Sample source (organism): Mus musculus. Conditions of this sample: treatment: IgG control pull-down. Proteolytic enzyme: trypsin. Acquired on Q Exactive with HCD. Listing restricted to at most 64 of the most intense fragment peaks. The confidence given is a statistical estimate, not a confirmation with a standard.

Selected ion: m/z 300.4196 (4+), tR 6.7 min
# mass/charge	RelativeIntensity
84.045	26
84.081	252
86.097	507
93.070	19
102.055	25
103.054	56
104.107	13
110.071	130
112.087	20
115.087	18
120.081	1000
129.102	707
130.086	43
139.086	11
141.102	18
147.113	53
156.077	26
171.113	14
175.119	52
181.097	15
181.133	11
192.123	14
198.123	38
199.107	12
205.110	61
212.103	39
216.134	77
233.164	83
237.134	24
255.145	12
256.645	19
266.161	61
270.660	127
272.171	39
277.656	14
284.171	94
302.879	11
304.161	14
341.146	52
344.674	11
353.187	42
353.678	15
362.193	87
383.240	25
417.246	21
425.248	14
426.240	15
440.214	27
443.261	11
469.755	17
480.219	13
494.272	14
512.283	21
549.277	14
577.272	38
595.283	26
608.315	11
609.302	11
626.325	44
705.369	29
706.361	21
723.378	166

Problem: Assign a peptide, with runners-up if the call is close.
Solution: FISKPNEVHK
Confidence in the match: 99%

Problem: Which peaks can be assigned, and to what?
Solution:
- 120.081: F immonium
- 129.102: y1-H2O
- 86.097: L/I immonium
- 84.081: K-NH3 immonium
- 723.378: y6
- 110.071: H immonium
- 284.171: y2
- 362.193: y6 2+
- 233.164: a2
- 216.134: int(SK)
- 266.161: y2-H2O
- 147.113: y1
- 341.146: int(PNE)
- 626.325: y5
- 130.086: y1-NH3
- 353.187: y6-H2O 2+
- 212.103: int(PN)
- 198.123: int(SK-H2O)
- 577.272: int(PNEVH)
- 705.369: y6-H2O
- 440.214: int(PNEV)
- 84.045: E-H2O immonium
- 383.240: y3
- 102.055: E immonium
- 237.134: int(VH)
- 512.283: y4
- 256.645: y4 2+
- 469.755: y8 2+
- 426.240: y7 2+
- 353.678: y6-NH3 2+
- 192.123: y3 2+
- 494.272: y4-H2O
- 480.219: int(NEVH)
- 608.315: y5-H2O
- 609.302: y5-NH3

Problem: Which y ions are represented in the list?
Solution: y1, y2, y3, y4, y5, y6, y7 and y8.

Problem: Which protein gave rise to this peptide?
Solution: Immunoglobulin heavy constant mu (Ighm, P01872), residues 318 to 327.

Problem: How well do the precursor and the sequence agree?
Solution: m/z (calc) = 300.4199; error = -1.1 ppm.